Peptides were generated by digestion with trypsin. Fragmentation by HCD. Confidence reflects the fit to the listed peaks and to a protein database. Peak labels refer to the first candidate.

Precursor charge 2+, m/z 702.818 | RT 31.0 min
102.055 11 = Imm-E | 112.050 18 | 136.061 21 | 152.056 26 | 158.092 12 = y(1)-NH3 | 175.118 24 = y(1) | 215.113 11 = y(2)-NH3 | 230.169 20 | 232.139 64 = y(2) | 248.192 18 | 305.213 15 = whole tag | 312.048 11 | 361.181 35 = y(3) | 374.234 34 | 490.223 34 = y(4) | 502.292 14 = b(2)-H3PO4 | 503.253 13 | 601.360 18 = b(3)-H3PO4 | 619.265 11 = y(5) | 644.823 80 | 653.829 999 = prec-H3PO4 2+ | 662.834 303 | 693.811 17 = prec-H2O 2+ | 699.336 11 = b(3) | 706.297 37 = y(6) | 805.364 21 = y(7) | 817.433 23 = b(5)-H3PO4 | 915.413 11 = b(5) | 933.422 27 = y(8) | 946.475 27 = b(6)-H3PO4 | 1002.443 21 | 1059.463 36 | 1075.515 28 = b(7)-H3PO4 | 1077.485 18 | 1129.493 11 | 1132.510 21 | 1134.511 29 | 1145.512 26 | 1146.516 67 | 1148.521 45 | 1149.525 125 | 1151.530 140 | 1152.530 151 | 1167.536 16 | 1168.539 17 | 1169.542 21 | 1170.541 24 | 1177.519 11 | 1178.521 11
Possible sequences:
1. (+304.21)-S(+79.97)QVSEEEGR, 0.99
Modified residues: a TMTpro tag on the N-terminus and phosphorylation on S1
Chemical formula: C47[13C]7H91N14[15N]2O25P
Matched intensity: 52%
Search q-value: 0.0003
Measured neutral mass: 1403.621 Da
Residues the ladder does not order: none